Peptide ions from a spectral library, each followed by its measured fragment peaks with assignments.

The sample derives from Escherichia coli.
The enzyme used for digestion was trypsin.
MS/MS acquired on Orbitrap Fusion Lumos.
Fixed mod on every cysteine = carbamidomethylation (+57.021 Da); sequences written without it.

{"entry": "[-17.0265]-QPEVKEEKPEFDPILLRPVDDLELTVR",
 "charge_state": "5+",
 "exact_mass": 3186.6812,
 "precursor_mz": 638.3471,
 "peaks": [[175.119, 203, "y1+"], [178.284, 85], [178.289, 131], [183.149, 94], [199.180, 97], [201.123, 112, "int(TV)"], [208.108, 104], [215.139, 105, "int(LT)"], [227.103, 91, "int(PE)"], [243.134, 73, "int(LE)"], [244.663, 61, "y4++"], [274.187, 128, "y2+"], [375.235, 504, "y3+"], [436.220, 57], [470.309, 101, "y4-H2O+"], [475.751, 60], [480.233, 139], [488.320, 818, "y4+"], [489.198, 105, "int(PEFD)"], [510.299, 60], [512.585, 117], [512.918, 136, "b13+++"], [588.798, 95], [599.351, 256, "y5-H2O+"], [606.088, 58], [617.361, 513, "y5+"], [662.334, 141], [662.833, 145, "b11++"], [696.368, 95], [710.841, 120], [713.407, 200, "y12++"], [719.846, 577], [730.445, 57, "y6+"], [754.392, 59], [754.895, 64], [754.938, 120], [760.943, 216, "y13-H2O++"], [768.373, 119], [769.948, 725, "y13++"], [781.750, 71, "b20+++"], [809.453, 216], [814.088, 70], [819.761, 590], [820.054, 84], [820.092, 999, "b21+++"], [820.469, 73], [822.400, 57], [824.915, 83], [825.413, 117, "b14++"], [826.492, 125, "y14++"], [857.455, 86], [857.788, 151, "b22+++"], [875.017, 176, "y15++"], [900.466, 70], [900.802, 149, "b23+++"], [922.535, 77], [950.430, 73], [950.495, 160], [1019.587, 360], [1132.672, 83], [1156.618, 64, "y10+"], [1229.636, 88, "b21++"], [1261.716, 69], [1439.679, 64, "b12+"]]}
Confidence: probable, 90%

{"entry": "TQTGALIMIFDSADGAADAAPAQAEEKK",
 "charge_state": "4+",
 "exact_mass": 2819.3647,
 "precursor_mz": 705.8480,
 "peaks": [[157.134, 109], [159.076, 111, "int(TG)"], [159.092, 562], [166.122, 110], [175.119, 213], [178.284, 429], [178.289, 360], [185.056, 129], [185.165, 162], [187.144, 97], [199.180, 203, "int(LI-CO)"], [201.123, 210], [215.139, 130], [216.098, 138], [217.137, 128], [227.175, 114, "int(LI)"], [229.118, 113], [230.114, 212, "b2+"], [244.093, 115, "int(ADG)"], [263.103, 105, "int(FD)"], [267.109, 106], [276.065, 284], [389.149, 209], [408.718, 110], [461.203, 112], [462.145, 150], [465.260, 108], [554.293, 193, "b6-H2O+"], [572.303, 171, "b6+"], [579.325, 109], [604.330, 126, "y5+"], [614.813, 115, "y12++"], [667.378, 188, "b7-H2O+"], [678.842, 136, "y14++"], [685.387, 358, "b7+"], [714.379, 871, "y6-H2O+"], [736.356, 187, "y15++"], [745.420, 280], [773.293, 104], [798.418, 144, "b8-H2O+"], [815.391, 163, "y17++"], [815.892, 181, "y17++ 13C"], [816.430, 288, "b8+"], [829.406, 303], [836.427, 382], [844.488, 109], [856.305, 162], [872.903, 277, "y18++"], [900.479, 999, "y8+"], [937.433, 105, "y19-H2O++"], [942.491, 112], [946.438, 286, "y19++"], [966.976, 150], [969.388, 209], [971.515, 343, "y9+"], [1022.506, 144], [1042.553, 270, "y10+"], [1064.537, 159], [1082.470, 230], [1090.452, 168], [1157.582, 244, "y11+"], [1224.570, 116], [1228.615, 312, "y12+"], [1297.562, 285]]}
Confidence: secure, 99%

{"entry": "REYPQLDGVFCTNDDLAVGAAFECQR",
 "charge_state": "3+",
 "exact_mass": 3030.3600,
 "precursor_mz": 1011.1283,
 "peaks": [[178.288, 393], [198.087, 52], [199.180, 428], [200.139, 55], [213.160, 54], [215.139, 51], [216.098, 261], [227.176, 610], [228.134, 168], [283.202, 49], [294.182, 141], [311.171, 143], [315.130, 54], [329.182, 273], [340.260, 103], [341.218, 98], [366.177, 48], [384.188, 74], [391.198, 69], [408.225, 248], [424.255, 165], [442.266, 222], [449.214, 62, "b3+"], [454.302, 68], [537.340, 63], [555.350, 129], [571.288, 186], [611.316, 49], [674.326, 60, "b5+"], [684.372, 259], [733.867, 225], [739.319, 92, "y5+"], [775.386, 64], [783.363, 132], [799.399, 89], [810.357, 138, "y6+"], [832.907, 47], [856.419, 317], [881.394, 86, "y7+"], [896.448, 58], [902.438, 68, "b7+"], [938.414, 448, "y8+"], [959.459, 64, "b8+"], [969.503, 80], [1026.524, 149], [1030.532, 75, "a9+"], [1037.483, 234, "y9+"], [1058.526, 143, "b9+"], [1083.545, 490], [1108.521, 170, "y10+"], [1194.581, 111], [1205.593, 130, "b10+"], [1211.604, 85], [1298.637, 288], [1320.618, 50], [1321.622, 51], [1369.672, 134], [1448.712, 71], [1449.707, 97], [1466.724, 999], [1567.777, 139], [1664.798, 53], [1681.818, 109], [1682.819, 125]]}
Confidence: secure, 99%

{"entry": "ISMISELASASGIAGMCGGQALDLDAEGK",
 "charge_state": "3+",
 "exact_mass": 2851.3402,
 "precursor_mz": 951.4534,
 "peaks": [[175.119, 262], [178.283, 503], [178.288, 848], [183.149, 174], [199.180, 999], [201.123, 381, "b2+"], [204.134, 331, "y2+"], [227.175, 743], [229.118, 246], [258.108, 166, "int(AEG)"], [270.145, 297], [295.140, 164], [312.155, 537, "int(ISE-H2O)"], [314.153, 420, "b3-H2O+"], [315.112, 345], [315.166, 201, "y3-H2O+"], [330.166, 192, "int(ISE)"], [331.125, 166], [332.163, 190, "b3+"], [342.177, 193], [359.204, 193], [386.149, 386], [401.185, 198], [404.214, 393, "y4+"], [484.324, 172], [485.218, 290], [498.255, 190], [519.241, 337, "y5+"], [577.333, 152], [627.298, 171], [632.325, 398, "y6+"], [643.312, 167, "b6-H2O+"], [654.429, 241], [661.322, 153, "b6+"], [725.431, 348], [747.352, 654, "y7+"], [764.356, 282], [769.456, 287], [800.378, 175], [815.376, 171], [837.409, 186], [839.474, 166], [860.437, 267, "y8+"], [868.526, 195], [877.435, 339], [931.472, 437, "y9+"], [955.556, 166], [1033.529, 250], [1034.532, 468], [1069.598, 171], [1103.032, 216], [1103.533, 449], [1116.553, 189, "y11+"], [1149.558, 219], [1173.571, 485, "y12+"], [1298.549, 234], [1327.684, 162], [1333.603, 319, "y13+"], [1391.687, 288], [1392.691, 308], [1491.759, 231], [1521.666, 241, "y15+"], [1720.843, 256], [1721.848, 350]]}
Confidence: secure, 99%